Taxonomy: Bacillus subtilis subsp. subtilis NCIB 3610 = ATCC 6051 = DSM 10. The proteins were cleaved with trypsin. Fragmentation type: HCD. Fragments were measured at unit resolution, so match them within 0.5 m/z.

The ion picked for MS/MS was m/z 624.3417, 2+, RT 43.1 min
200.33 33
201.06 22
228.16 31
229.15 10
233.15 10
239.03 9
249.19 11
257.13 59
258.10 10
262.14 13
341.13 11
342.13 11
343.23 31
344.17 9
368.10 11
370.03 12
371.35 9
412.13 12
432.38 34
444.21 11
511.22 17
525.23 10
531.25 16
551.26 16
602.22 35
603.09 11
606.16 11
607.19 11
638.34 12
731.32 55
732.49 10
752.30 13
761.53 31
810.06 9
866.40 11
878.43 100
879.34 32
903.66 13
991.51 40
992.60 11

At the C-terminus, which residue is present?
Arginine, written R.

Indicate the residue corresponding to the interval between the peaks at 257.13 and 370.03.
It works out to 112.90, which fits leucine or isoleucine (L/I) (residue mass 113.08).

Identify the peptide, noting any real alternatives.
GAQIFEAVGISR
How sure: 0.99
Other possibilities: -

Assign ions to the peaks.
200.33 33 ?
201.06 22 ?
228.16 31 ?
229.15 10 ?
233.15 10 ?
239.03 9 b3-H2O
249.19 11 ?
257.13 59 b3
258.10 10 ?
262.14 13 y2
341.13 11 ?
342.13 11 ?
343.23 31 ?
344.17 9 ?
368.10 11 ?
370.03 12 b4
371.35 9 ?
412.13 12 ?
432.38 34 y4
444.21 11 ?
511.22 17 ?
525.23 10 ?
531.25 16 y5
551.26 16 ?
602.22 35 y6
603.09 11 y6 13C
606.16 11 ?
607.19 11 ?
638.34 12 ?
731.32 55 y7
732.49 10 y7 13C
752.30 13 ?
761.53 31 ?
810.06 9 ?
866.40 11 ?
878.43 100 y8
879.34 32 y8 13C
903.66 13 ?
991.51 40 y9
992.60 11 y9 13C

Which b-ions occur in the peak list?
b3 and b4.

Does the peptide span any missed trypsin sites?
Count: 0.

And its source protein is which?
Glutamate synthase [NADPH] large chain (gltA, P39812), residues 731 to 742.